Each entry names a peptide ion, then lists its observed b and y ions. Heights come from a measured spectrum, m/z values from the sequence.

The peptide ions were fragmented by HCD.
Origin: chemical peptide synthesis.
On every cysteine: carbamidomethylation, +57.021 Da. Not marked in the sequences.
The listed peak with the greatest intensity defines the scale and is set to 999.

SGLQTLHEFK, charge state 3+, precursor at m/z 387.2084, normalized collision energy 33
	145.061 634 = b2
	147.113 858 = y1
	258.145 147 = b3
	280.645 310 = y4^2+
	294.181 840 = y2
	337.187 172 = y5^2+
	386.203 38 = b4
	387.711 393 = y6^2+
	423.224 437 = y3
	433.722 217 = b8^2+
	451.740 246 = y7^2+
	487.251 31 = b5
	508.282 226 = y8^2+
	536.793 169 = y9^2+
	560.283 999 = y4
	673.367 392 = y5
	774.414 837 = y6
	902.473 300 = y7

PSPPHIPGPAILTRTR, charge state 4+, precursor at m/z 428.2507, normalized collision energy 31
	175.119 16 = y1
	185.092 38 = b2
	258.632 211 = b5^2+
	276.167 7 = y2
	282.145 10 = b3
	309.863 22 = y8^3+
	315.174 26 = b6^2+
	323.703 3 = y5^2+
	361.221 117 = y10^3+
	379.198 28 = b4
	380.245 3 = y6^2+
	392.211 3 = b8^2+
	415.764 13 = y7^2+
	444.602 16 = y12^3+
	464.290 125 = y8^2+
	476.953 21 = y13^3+
	492.801 204 = y9^2+
	509.304 60 = y14^3+
	516.257 200 = b5
	533.315 36 = y4
	538.314 9 = y15^3+
	541.327 999 = y10^2+
	597.870 35 = y11^2+
	646.399 15 = y5
	666.399 16 = y12^2+
	714.925 43 = y13^2+
	759.484 9 = y6
	830.521 3 = y7
	984.595 8 = y9
	1081.648 4 = y10

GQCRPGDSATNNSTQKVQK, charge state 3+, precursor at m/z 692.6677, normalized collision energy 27
	147.113 568 = y1
	186.087 564 = b2
	275.171 490 = y2
	465.198 529 = b9^2+
	466.762 525 = y8^2+
	502.219 665 = b4
	523.783 520 = y9^2+
	574.307 618 = y10^2+
	630.393 541 = y5
	731.441 615 = y6
	818.473 674 = y7
	901.416 894 = b17^2+
	929.389 541 = b9
	945.958 624 = y17^2+
	965.445 999 = b18^2+
	1030.437 476 = b10

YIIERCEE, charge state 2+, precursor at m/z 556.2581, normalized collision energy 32
	148.060 44 = y1
	277.155 127 = b2
	390.239 9 = b3
	418.184 19 = y6^2+
	593.235 92 = y4
	722.277 238 = y5
	835.361 999 = y6
	948.445 102 = y7
	964.456 14 = b7

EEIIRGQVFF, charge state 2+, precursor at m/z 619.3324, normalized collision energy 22
	166.086 364 = y1
	259.092 143 = b2
	313.155 897 = y2
	372.177 56 = b3
	412.223 55 = y3
	413.725 41 = b7^2+
	463.259 202 = b8^2+
	485.261 19 = b4
	490.290 22 = y8^2+
	536.793 218 = b9^2+
	540.282 15 = y4
	597.303 33 = y5
	641.362 67 = b5
	698.383 14 = b6
	753.404 124 = y6
	826.442 151 = b7
	866.488 173 = y7
	925.510 999 = b8
	979.572 155 = y8
	1072.579 240 = b9

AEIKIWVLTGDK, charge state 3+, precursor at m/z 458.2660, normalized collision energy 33
	147.113 222 = y1
	201.087 335 = b2
	262.140 178 = y2
	267.150 31 = y5^2+
	314.171 59 = b3
	319.161 473 = y3
	371.218 55 = b6^2+
	420.209 999 = y4
	442.266 69 = b4
	530.313 119 = y9^2+
	533.293 926 = y5
	555.350 215 = b5
	586.856 16 = y10^2+
	632.361 294 = y6
	741.429 283 = b6
	818.441 417 = y7
	840.498 158 = b7
	931.525 383 = y8
	1059.620 36 = y9

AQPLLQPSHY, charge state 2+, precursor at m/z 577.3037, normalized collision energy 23
	182.081 38 = y1
	200.103 322 = b2
	410.240 15 = b4
	477.756 999 = y8^2+
	486.767 10 = b9^2+
	503.225 104 = y4
	523.324 24 = b5
	631.283 40 = y5
	651.382 16 = b6
	744.367 70 = y6
	857.452 22 = y7
	954.504 742 = y8

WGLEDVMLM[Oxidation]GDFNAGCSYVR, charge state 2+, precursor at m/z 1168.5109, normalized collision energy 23
	175.119 482 = y1
	244.108 85 = b2
	486.235 117 = b4
	524.283 113 = y4
	700.330 409 = b6
	741.335 584 = y6
	812.372 406 = y7
	831.371 340 = b7
	926.415 361 = y8
	944.455 354 = b8
	1073.483 410 = y9
	1091.490 559 = b9
	1245.532 999 = y11
	1263.538 137 = b11
	1392.567 484 = y12
	1505.651 140 = y13
	1636.692 124 = y14

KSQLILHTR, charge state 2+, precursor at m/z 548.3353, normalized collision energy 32
	175.119 427 = y1
	216.134 95 = b2
	276.167 149 = y2
	344.193 292 = b3
	413.226 228 = y3
	457.277 103 = b4
	526.310 651 = y4
	639.394 640 = y5
	752.478 551 = y6
	880.536 496 = y7
	967.568 999 = y8

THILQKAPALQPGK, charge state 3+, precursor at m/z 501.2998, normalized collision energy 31
	147.113 169 = y1
	204.134 76 = y2
	239.114 768 = b2
	301.187 675 = y3
	352.198 480 = b3
	355.713 749 = y7^2+
	361.221 76 = b6^2+
	391.232 54 = y8^2+
	396.740 319 = b7^2+
	429.246 75 = y4
	445.266 33 = b8^2+
	455.279 10 = y9^2+
	465.282 257 = b4
	480.785 10 = b9^2+
	519.309 16 = y10^2+
	542.330 125 = y5
	575.851 40 = y11^2+
	593.341 268 = b5
	601.356 12 = b11^2+
	613.367 192 = y6
	632.393 134 = y12^2+
	710.420 999 = y7
	721.436 90 = b6
	781.457 139 = y8
	792.473 70 = b7
	909.552 49 = y9
	1037.610 14 = y10

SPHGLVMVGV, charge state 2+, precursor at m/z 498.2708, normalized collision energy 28
	118.086 290 = y1
	175.108 999 = y2
	185.092 11 = b2
	274.176 183 = y3
	322.151 45 = b3
	361.686 73 = b7^2+
	379.172 45 = b4
	405.217 49 = y4
	411.221 28 = b8^2+
	439.731 24 = b9^2+
	492.257 115 = b5
	504.285 46 = y5
	591.325 390 = b6
	722.365 961 = b7
	811.449 9 = y8
	821.434 597 = b8
	878.455 272 = b9

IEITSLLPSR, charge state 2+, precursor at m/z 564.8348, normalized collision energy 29
	175.119 22 = y1
	243.134 969 = b2
	262.151 13 = y2
	356.218 121 = b3
	359.204 378 = y3
	387.229 7 = y7^2+
	443.771 32 = y8^2+
	457.266 64 = b4
	472.288 276 = y4
	544.298 43 = b5
	585.372 223 = y5
	657.382 38 = b6
	672.404 510 = y6
	770.466 5 = b7
	773.452 999 = y7
	886.536 901 = y8
	1015.578 186 = y9